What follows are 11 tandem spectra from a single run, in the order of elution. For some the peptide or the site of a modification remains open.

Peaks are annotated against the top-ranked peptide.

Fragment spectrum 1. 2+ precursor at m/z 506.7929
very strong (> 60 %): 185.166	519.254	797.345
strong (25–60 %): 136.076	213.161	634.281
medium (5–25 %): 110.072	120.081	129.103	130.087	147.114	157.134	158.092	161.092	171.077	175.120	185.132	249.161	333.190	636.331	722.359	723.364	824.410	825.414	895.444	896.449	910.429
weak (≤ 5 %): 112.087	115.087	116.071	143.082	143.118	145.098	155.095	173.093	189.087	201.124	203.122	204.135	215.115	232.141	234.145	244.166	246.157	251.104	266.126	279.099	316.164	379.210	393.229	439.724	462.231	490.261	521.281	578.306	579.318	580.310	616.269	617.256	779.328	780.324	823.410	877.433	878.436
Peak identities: 147.114 (y1 +K), 234.145 (y2 +S), 266.126 (b2 +HQ), 379.210 (b3 +L), 129.103 (y1-H2O), 130.087 (y1-NH3), 110.072 (Imm-H)
Sequences that fit:
- HQLISLSSK [highly likely]
Mods: none | Precursor mass error: -0.0 ppm | Share of listed intensity explained: 9% | Residues the ladder does not order: H1-Q2, I4-S7

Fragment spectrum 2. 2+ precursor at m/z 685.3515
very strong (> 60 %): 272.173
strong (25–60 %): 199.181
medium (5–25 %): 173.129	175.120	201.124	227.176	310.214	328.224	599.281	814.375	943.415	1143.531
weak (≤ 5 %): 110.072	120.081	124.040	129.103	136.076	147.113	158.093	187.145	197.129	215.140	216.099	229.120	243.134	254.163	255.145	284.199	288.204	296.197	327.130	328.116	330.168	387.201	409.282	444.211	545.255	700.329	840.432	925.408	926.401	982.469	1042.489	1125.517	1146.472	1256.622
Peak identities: 175.120 (y1 +R), 272.173 (y2 +P), 387.201 (y3 +D), 599.281 (y5 +PD), 700.329 (y6 +T), 814.375 (y7 +N), 943.415 (y8 +E), 1042.489 (y9 +V), 1143.531 (y10 +T), 1256.622 (y11 +I), 227.176 (b2 +II), 328.224 (b3 +T), 158.093 (y1-NH3), 254.163 (y2-H2O), 255.145 (y2-NH3), 925.408 (y8-H2O), 1125.517 (y10-H2O), 310.214 (b3-H2O), 409.282 (b4-H2O), 199.181 (a2), 173.129 (internal-TV-CO), 187.145 (internal-IT-CO), 197.129 (internal-IT-H2O), 201.124 (internal-TV), 215.140 (internal-IT), 216.099 (internal-NT), 229.120 (internal-VE), 328.116 (internal-PDD), 330.168 (internal-TVE), 444.211 (internal-TVEN)
Sequences that fit:
- IITVENTPDDPR [almost certain]
Mods: none | Precursor mass error: -0.0 ppm | Share of listed intensity explained: 90% | Residues the ladder does not order: P8-D9

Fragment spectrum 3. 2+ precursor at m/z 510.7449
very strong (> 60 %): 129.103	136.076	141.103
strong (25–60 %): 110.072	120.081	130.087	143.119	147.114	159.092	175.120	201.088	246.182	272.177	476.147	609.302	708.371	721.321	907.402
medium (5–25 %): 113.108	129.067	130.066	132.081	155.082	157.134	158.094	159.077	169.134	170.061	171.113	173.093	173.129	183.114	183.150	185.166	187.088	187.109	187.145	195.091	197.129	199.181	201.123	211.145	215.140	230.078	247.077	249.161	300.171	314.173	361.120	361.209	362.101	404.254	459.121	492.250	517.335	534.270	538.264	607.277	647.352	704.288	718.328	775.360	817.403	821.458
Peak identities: 147.114 (y1 +K), 246.182 (y2 +V), 361.209 (y3 +D), 492.250 (y4 +M), 607.277 (y5 +D), 721.321 (y6 +N), 907.402 (y7 +W), 300.171 (b2 +IW), 129.103 (y1-H2O), 130.087 (y1-NH3), 704.288 (y6-NH3), 272.177 (a2), 361.120 (internal-NDM), 362.101 (internal-DMD), 476.147 (internal-NDMD), 159.092 (Imm-W)
Sequences that fit:
- IWNDMDVK [almost certain]
Mods: none | Precursor mass error: +0.6 ppm | Share of listed intensity explained: 35% | Residues the ladder does not order: none
Looks chimeric with: YRVDIAYFGHVHNYER, charge 4, m/z 510.50; its peaks: 175.120 (y1), 534.270 (b4), 647.352 (b5), 718.328 (y5), 817.403 (y6)

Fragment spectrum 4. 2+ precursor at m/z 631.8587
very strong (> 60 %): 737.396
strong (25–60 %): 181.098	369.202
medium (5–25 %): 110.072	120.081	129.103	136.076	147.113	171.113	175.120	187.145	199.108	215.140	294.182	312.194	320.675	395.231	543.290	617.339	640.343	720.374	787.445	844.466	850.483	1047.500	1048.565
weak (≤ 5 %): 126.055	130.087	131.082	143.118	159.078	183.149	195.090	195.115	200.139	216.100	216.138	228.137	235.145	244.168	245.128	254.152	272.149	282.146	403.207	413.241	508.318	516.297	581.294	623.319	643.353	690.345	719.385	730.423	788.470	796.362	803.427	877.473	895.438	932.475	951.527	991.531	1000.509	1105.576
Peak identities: 175.120 (y1 +R), 543.290 (y5), 640.343 (y6 +P), 320.675 (y6 2+), 737.396 (y7 +P), 369.202 (y7 2+), 850.483 (y8 +L), 951.527 (y9 +T), 215.140 (b2 +IT), 312.194 (b3 +P), 413.241 (b4 +T), 245.128 (y2-NH3), 623.319 (y6-NH3), 719.385 (y7-H2O), 720.374 (y7-NH3), 294.182 (b3-H2O), 395.231 (b4-H2O), 508.318 (b5-H2O), 187.145 (a2), 171.113 (internal-TP-CO), 181.098 (internal-TP-H2O), 195.115 (internal-PP), 199.108 (internal-TP), 282.146 (internal-PPS)
Sequences that fit:
- ITPTLPPPPSSR [almost certain]
Mods: none | Precursor mass error: -0.2 ppm | Share of listed intensity explained: 58% | Residues the ladder does not order: I1-T2, P8-S11

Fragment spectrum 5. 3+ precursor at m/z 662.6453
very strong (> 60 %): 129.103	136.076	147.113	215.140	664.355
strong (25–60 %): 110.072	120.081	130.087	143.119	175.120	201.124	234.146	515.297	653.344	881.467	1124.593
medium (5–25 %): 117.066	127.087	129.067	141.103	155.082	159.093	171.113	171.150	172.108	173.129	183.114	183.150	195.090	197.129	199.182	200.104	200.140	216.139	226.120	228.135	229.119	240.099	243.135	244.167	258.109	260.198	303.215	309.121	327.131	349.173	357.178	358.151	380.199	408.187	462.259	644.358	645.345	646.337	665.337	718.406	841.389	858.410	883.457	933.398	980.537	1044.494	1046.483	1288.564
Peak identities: 147.113 (y1 +K), 303.215 (y2 +R), 515.297 (y4 +PD), 858.410 (y7 +NND), 1044.494 (y8 +W), 1288.564 (y10 +DE), 243.135 (b2 +EI), 129.103 (y1-H2O), 130.087 (y1-NH3), 841.389 (y7-NH3), 215.140 (a2), 327.131 (internal-NDP), 357.178 (internal-VEQ), 159.093 (Imm-W)
Sequences that fit:
- EIVEQVDEWNNDPDRK [highly likely]
Mods: none | Precursor mass error: +0.7 ppm | Share of listed intensity explained: 31% | Species: Triticum aestivum | Residues the ladder does not order: E1-I2, V3-V6, D7-E8, N10-D12, P13-D14

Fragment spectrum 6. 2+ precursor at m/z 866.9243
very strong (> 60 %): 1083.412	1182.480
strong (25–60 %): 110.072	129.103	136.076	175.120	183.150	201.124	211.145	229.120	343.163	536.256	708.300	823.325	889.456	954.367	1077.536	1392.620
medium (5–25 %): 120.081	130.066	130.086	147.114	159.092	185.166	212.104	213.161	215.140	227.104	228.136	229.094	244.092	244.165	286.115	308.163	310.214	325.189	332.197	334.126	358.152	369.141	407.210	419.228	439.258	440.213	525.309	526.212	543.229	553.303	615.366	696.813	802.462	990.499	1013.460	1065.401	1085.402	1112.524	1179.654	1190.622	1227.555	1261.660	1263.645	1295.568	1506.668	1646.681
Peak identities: 175.120 (y1 +R), 889.456 (y7), 990.499 (y8 +T), 1077.536 (y9 +S), 1190.622 (y10 +I), 1261.660 (y11 +A), 229.094 (b2 +NN), 286.115 (b3 +G), 543.229 (b5 +WA), 526.212 (b5-NH3), 120.081 (Imm-F), 159.092 (Imm-W)
Sequences that fit:
- NNGWAISTPVNEQFR [almost certain]
Mods: none | Precursor mass error: +0.7 ppm | Share of listed intensity explained: 19% | Residues the ladder does not order: P9-F14
Looks chimeric with: VENPIVEMDGDEMTR, charge 2, m/z 867.89; its peaks: 229.120 (b2), 343.163 (b3), 407.210 (y3), 440.213 (b4), 553.303 (b5), 708.300 (y6), 823.325 (y7), 954.367 (y8), 1083.412 (y9), 1182.480 (y10), 1295.568 (y11), 1392.620 (y12), 1506.668 (y13)

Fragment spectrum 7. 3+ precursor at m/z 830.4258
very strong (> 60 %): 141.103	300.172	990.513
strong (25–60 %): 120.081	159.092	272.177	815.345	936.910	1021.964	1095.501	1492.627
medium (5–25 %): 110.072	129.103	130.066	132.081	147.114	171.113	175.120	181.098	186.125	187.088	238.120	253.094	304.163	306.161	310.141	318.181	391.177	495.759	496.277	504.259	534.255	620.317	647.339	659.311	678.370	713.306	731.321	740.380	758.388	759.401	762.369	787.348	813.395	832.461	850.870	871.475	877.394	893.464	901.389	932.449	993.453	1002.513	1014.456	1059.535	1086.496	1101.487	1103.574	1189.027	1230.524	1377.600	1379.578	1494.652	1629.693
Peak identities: 147.114 (y1 +K), 678.370 (y6), 893.464 (y8 +SQ), 990.513 (y9 +P), 495.759 (y9 2+), 659.311 (b6), 758.388 (b7 +V), 871.475 (b8 +L), 1002.513 (b9 +M), 1059.535 (b10 +G), 129.103 (y1-H2O), 740.380 (b7-H2O), 620.317 (b12-H2O 2+), 110.072 (Imm-H), 120.081 (Imm-F)
Sequences that fit:
- FSLSHSVLMGPTELPSQSTETIK [highly likely]
Mods: none | Precursor mass error: +1.5 ppm | Share of listed intensity explained: 24% | Residues the ladder does not order: F1-S6, P11-L14, S16-Q17, S18-I22

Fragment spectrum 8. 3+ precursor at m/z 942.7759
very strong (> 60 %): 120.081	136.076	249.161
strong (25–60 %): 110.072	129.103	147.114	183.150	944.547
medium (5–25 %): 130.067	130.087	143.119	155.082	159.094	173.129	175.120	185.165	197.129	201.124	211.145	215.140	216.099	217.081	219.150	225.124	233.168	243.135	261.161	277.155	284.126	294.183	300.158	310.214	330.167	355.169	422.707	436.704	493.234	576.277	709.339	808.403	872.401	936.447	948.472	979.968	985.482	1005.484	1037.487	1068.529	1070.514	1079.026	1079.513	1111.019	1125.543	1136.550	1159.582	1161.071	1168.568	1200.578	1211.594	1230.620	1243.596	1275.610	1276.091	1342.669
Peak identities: 147.114 (y1 +K), 261.161 (y2 +N), 576.277 (y6), 936.447 (y16 2+), 979.968 (y17 2+ +S), 1037.487 (y18 2+ +D), 1111.019 (y19 2+ +F), 1275.610 (y22 2+ +SEI), 277.155 (b2 +YI), 493.234 (b4 +SE), 129.103 (y1-H2O), 130.087 (y1-NH3), 1005.484 (y18-CH4SO 2+), 1243.596 (y22-CH4SO 2+), 249.161 (a2), 330.167 (internal-ISE), 120.081 (Imm-F), 136.076 (Imm-Y), 159.094 (Imm-W)
Sequences that fit:
- YISEIFDSWASFRPQYM[Oxidation]IGSGNNK [highly likely]
Mods: oxidation on M17 | Precursor mass error: -2.1 ppm | Share of listed intensity explained: 48% | Residues the ladder does not order: Y1-I2, S3-E4, W9-I18, G19-N22

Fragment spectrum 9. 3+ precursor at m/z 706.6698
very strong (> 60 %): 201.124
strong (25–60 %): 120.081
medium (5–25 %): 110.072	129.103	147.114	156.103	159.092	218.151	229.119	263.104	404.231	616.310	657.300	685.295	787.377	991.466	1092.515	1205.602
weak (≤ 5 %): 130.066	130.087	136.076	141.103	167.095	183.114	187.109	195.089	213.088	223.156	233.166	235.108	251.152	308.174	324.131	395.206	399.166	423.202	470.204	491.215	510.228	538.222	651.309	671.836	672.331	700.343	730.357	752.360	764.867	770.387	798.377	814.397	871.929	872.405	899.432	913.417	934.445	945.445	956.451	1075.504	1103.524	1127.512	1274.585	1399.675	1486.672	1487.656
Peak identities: 147.114 (y1 +K), 218.151 (y2 +A), 404.231 (y3 +W), 616.310 (y5 +PD), 730.357 (y6 +N), 787.377 (y7 +G), 934.445 (y8 +F), 991.466 (y9 +G), 1092.515 (y10 +T), 1205.602 (y11 +I), 671.836 (y12 2+ +H), 1399.675 (y13 +G), 700.343 (y13 2+), 764.867 (y14 2+ +E), 814.397 (y15 2+ +V), 945.445 (y17 2+ +FD), 229.119 (b2 +DI), 491.215 (b4 +FD), 913.417 (b8), 129.103 (y1-H2O), 130.087 (y1-NH3), 1075.504 (y10-NH3), 201.124 (a2), 167.095 (internal-GH-CO), 195.089 (internal-GH), 213.088 (internal-PD), 223.156 (internal-HI-CO), 235.108 (internal-FD-CO), 251.152 (internal-HI), 263.104 (internal-FD), 308.174 (internal-GHI), 324.131 (internal-EGH), 399.166 (internal-PDW), 423.202 (internal-VEGH), 470.204 (internal-PDWA), 110.072 (Imm-H), 120.081 (Imm-F), 159.092 (Imm-W), 672.331 (y12 2+ iso1)
Sequences that fit:
- DIFDVEGHITGFGNPDWAK [almost certain]
Mods: none | Precursor mass error: +1.0 ppm | Share of listed intensity explained: 80% | Residues the ladder does not order: D1-I2, F3-D4, P15-D16

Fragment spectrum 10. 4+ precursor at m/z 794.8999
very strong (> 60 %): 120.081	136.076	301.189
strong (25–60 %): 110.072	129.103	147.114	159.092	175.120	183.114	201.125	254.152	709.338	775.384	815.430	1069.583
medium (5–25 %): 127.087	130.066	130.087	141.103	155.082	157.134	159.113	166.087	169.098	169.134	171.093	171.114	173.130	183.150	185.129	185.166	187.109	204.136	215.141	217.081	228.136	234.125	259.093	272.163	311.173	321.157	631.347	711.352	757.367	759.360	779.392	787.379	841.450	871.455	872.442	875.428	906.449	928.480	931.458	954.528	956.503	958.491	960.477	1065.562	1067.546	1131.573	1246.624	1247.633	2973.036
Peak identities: 147.114 (y1 +K), 631.347 (y6), 815.430 (y8 +PS), 1065.562 (y10 +HL), 931.458 (y16 2+), 775.384 (b6), 872.442 (b7 +P), 1131.573 (b10 +AST), 129.103 (y1-H2O), 130.087 (y1-NH3), 183.114 (b2-CH4SO), 311.173 (b3-CH4SO), 757.367 (b6-H2O), 110.072 (Imm-H), 136.076 (Imm-Y), 159.092 (Imm-W)
Sequences that fit:
- VM[Oxidation]QTWLPASTALLEMM[Oxidation]IYHLPSPSTAQK [about even]
- VM[Oxidation]QTWLPASTALLEM[Oxidation]MIYHLPSPSTAQK [about even]
Same sequence; the site is what is uncertain.

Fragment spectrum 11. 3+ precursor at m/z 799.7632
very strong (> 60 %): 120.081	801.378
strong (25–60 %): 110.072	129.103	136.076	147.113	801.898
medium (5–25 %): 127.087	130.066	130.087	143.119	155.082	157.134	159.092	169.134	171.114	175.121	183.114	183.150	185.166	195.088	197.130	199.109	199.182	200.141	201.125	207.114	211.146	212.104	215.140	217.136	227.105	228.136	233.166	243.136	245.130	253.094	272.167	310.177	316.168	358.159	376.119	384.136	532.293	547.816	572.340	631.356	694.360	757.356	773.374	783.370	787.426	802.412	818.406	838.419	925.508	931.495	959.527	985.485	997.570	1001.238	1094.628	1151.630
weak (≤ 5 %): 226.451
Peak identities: 147.113 (y1 +K), 572.340 (y5), 787.426 (y7 +NT), 997.570 (y9 +PL), 1094.628 (y10 +P), 547.816 (y10 2+), 1151.630 (y11 +G), 818.406 (b7), 931.495 (b8 +I), 129.103 (y1-H2O), 130.087 (y1-NH3), 801.378 (b7-NH3), 233.166 (a2), 316.168 (internal-PFA), 120.081 (Imm-F)
Sequences that fit:
- FLDTNINIPFAGPPLNTPSLQK [highly likely]
Mods: none | Precursor mass error: -2.6 ppm | Share of listed intensity explained: 41% | Residues the ladder does not order: F1-N7, P9-A11, P14-L15, N16-T17, P18-Q21

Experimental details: The digest was prepared with trypsin. Tandem mass spectra were obtained by HCD.